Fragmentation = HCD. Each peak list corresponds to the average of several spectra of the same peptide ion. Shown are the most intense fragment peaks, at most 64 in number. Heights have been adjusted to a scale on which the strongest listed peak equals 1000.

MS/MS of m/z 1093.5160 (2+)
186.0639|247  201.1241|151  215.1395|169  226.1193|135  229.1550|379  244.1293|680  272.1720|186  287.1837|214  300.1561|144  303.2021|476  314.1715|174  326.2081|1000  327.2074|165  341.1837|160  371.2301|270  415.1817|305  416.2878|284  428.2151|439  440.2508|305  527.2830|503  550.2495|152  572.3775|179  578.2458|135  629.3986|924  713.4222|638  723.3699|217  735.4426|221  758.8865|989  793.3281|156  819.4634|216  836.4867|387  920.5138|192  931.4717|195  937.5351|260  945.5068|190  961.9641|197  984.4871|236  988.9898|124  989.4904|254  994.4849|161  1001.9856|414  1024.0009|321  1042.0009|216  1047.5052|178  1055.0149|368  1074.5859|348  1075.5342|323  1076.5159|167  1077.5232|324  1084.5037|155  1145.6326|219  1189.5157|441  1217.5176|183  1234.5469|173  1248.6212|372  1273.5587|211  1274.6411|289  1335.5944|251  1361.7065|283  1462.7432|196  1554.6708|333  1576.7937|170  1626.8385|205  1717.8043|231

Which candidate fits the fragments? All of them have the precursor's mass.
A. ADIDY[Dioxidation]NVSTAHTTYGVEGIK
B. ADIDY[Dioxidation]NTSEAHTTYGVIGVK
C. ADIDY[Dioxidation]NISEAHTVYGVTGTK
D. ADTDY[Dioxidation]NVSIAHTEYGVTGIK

(B)

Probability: 99%
Peak assignments: 303.2021 (y3 +GVK) | 416.2878 (y4 +I) | 572.3775 (y6 +GV) | 735.4426 (y7 +Y) | 836.4867 (y8 +T) | 937.5351 (y9 +T) | 1074.5859 (y10 +H) | 1145.6326 (y11 +A) | 1361.7065 (y13 +SE) | 1462.7432 (y14 +T) | 1576.7937 (y15 +N) | 300.1561 (b3 +ADI) | 415.1817 (b4 +D) | 229.1550 (y2-17) | 819.4634 (y8-17) | 920.5138 (y9-17) | 723.3699 (y14-17^2) | 1084.5037 (parent-18^2) | 327.2074 (internal GVIG)